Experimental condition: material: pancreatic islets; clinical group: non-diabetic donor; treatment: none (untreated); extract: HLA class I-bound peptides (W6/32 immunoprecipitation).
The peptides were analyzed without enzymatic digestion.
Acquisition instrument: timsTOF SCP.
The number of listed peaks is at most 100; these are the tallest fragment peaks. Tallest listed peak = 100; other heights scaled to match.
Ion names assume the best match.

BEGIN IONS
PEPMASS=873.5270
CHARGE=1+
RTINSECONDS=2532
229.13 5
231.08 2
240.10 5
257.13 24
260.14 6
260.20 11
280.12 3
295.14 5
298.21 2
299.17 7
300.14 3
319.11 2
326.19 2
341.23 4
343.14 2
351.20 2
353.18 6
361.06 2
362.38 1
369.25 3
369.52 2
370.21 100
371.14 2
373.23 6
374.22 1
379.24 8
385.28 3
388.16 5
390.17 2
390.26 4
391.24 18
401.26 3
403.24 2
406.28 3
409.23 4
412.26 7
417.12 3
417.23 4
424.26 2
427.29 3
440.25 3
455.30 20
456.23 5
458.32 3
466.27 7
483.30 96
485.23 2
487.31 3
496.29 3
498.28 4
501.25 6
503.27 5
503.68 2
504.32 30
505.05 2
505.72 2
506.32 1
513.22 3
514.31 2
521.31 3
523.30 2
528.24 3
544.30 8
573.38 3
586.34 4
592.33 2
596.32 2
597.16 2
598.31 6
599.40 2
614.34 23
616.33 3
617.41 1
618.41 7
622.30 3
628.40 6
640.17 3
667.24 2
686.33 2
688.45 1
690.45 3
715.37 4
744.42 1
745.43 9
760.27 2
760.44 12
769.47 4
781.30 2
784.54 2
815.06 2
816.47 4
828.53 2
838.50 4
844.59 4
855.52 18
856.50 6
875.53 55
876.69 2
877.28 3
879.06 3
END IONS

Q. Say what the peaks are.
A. [(260.20, "y2 +KI"), (391.24, "y3 +M"), (504.32, "y4 +I"), (617.41, "y5 +I"), (688.45, "y6 +A"), (257.13, "b3 +NAA"), (370.21, "b4 +I"), (483.30, "b5 +I"), (614.34, "b6 +M"), (373.23, "y3-18"), (353.18, "b4-17"), (466.27, "b5-17"), (596.32, "b6-18"), (229.13, "a3"), (455.30, "a5"), (586.34, "a6"), (855.52, "precursor-18"), (856.50, "precursor-17"), (260.14, "int(MK)"), (298.21, "int(AII)"), (369.25, "int(AAII)")]

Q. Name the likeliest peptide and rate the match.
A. NAAIIMKI
Probability: 99%

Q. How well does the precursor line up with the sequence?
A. Taking 873.5226 as the calculated m/z, the error equals +5.0 ppm.

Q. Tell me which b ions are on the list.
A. b3, b4, b5 and b6.